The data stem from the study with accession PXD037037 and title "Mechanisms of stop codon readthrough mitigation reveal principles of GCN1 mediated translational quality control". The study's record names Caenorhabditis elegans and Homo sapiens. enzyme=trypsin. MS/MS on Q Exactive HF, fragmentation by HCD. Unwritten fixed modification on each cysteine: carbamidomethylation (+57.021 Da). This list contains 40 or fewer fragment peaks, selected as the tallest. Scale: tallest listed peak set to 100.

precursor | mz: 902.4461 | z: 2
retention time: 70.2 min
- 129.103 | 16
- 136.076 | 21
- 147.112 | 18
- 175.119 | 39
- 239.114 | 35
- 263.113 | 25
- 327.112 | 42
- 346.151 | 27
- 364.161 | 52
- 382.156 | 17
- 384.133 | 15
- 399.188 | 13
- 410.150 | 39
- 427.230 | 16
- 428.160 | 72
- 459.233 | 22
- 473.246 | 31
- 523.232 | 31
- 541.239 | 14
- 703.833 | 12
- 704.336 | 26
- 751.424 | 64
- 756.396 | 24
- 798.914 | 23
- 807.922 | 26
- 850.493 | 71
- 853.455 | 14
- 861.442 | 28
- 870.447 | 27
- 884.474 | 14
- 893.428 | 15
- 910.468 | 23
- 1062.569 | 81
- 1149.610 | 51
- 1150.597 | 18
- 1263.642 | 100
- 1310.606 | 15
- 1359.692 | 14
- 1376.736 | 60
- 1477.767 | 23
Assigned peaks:
y1 +R: 175.119
y7: 751.424
y8 +V: 850.493
y10 +PD: 1062.569
y11 +S: 1149.610
y12 +N: 1263.642
y13 +I: 1376.736
y14 +T: 1477.767
y15++ +H: 807.922
b2 +[Acetyl]-M[Oxidation]H: 327.112
b3 +T: 428.160
b4 +I: 541.239
y13-NH3: 1359.692
y15-H2O++: 798.914
b2-CH4SO: 263.113
b3-CH4SO: 364.161
b3-H2O: 410.150
b4-H2O: 523.232
p-CH4SO++: 870.447
p-H2O++: 893.428
int(HT): 239.114
int(SPDV): 399.188
First choice: [Acetyl]-M[Oxidation]HTINSPDVPSAHAIR, 99%
Modifications: acetylation on the N-terminus and oxidation on M1 | Elemental formula: C76H122N24O25S | Matched intensity: 72% | Protein match: Probable galaptin lec-8 (lec-8, Q09610) | Observed mass: 1802.878 Da | Order taken from the database: P7-D8, P10-I15